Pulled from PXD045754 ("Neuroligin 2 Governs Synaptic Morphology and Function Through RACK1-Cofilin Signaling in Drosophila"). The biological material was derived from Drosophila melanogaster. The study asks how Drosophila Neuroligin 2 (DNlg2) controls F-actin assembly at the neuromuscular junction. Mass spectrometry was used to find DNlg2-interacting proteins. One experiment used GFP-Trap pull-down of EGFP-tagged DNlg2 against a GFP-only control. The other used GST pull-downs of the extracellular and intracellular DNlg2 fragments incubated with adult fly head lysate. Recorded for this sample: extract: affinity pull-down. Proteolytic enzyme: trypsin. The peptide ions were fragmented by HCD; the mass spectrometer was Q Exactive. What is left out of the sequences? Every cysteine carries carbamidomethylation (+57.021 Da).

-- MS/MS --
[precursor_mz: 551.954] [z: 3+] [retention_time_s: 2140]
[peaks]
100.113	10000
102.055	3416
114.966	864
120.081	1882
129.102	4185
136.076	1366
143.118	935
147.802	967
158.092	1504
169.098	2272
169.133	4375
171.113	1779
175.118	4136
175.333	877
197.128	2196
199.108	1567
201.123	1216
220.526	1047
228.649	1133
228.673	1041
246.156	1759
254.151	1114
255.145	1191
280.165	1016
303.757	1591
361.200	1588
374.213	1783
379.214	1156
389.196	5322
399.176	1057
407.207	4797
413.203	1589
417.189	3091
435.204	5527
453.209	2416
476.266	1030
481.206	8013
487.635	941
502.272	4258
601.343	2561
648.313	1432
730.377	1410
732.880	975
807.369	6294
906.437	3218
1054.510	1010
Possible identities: {"APLPVTDTEEVQQAR": "99%"}
Modified residues: none
Elemental formula: C70H116N20O26
Calculated monoisotopic mass: 1652.8370 Da
Explained intensity: 20%
Measured neutral mass: 1652.840 Da
Peak annotations: 175.118 = y1, 246.156 = y2, 374.213 = y3, 502.272 = y4, 601.343 = y5, 730.377 = y6, 169.098 = b2, 158.092 = y1-NH3, 102.055 = Imm-E